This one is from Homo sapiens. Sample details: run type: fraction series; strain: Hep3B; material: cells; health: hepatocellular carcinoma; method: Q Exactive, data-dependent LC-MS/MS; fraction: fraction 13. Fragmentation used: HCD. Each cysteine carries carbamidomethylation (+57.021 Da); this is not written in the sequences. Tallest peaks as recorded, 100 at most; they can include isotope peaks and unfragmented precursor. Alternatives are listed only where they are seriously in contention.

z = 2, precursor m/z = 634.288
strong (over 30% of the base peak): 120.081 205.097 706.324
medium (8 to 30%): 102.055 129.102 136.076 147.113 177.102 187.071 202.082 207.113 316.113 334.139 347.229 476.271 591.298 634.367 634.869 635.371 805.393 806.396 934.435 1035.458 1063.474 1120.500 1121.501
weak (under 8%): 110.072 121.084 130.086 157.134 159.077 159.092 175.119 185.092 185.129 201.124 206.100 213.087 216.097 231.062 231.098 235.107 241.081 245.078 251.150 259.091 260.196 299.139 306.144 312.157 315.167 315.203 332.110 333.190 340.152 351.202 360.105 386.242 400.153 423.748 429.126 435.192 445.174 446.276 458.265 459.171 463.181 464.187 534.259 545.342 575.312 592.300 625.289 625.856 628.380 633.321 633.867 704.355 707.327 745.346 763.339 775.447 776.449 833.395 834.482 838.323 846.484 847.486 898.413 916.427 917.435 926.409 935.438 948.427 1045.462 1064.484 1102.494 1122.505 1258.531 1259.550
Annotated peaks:
y1 +K: 147.11
y2 +L: 260.20
y3 +S: 347.23
y4 +E: 476.27
y5 +D: 591.30
y6 +D: 706.32
y7 +V: 805.39
y8 +E: 934.44
y9 +E: 1063.47
y10 +G: 1120.50
b2 +FG: 205.10
b3 +E: 334.14
b4 +E: 463.18
y1-H2O: 129.10
y1-NH3: 130.09
y4-H2O: 458.27
y8-H2O: 916.43
y9-H2O: 1045.46
y10-H2O: 1102.49
b4-H2O: 445.17
a2: 177.10
a3: 306.14
internal GE-CO: 159.08
internal GE: 187.07
internal SL: 201.12
internal DD: 231.06
internal EE-CO: 231.10
internal EE-H2O: 241.08
internal DE: 245.08
internal EE: 259.09
internal GEE: 316.11
internal DES: 332.11
internal DDE: 360.11
internal EVDD: 459.17
E immonium: 102.06
F immonium: 120.08
F immonium iso1: 121.08
b2 iso1: 206.10
b4 iso1: 464.19
y5 iso1: 592.30
y6 iso1: 707.33
y7 iso1: 806.40
y8-H2O iso1: 917.44
y8 iso1: 935.44
y9 iso1: 1064.48
y10 iso1: 1121.50
y10 iso2: 1122.51
Call: FGEEVDDESLK
Conf.: 99%
Also possible: none close
Modified residues: none; Elemental formula: C54H82N12O23; Intensity explained: 65%; Cleavages seen: 10 of 10; Precursor neutral mass: 1266.561 Da; Residues the ladder does not order: none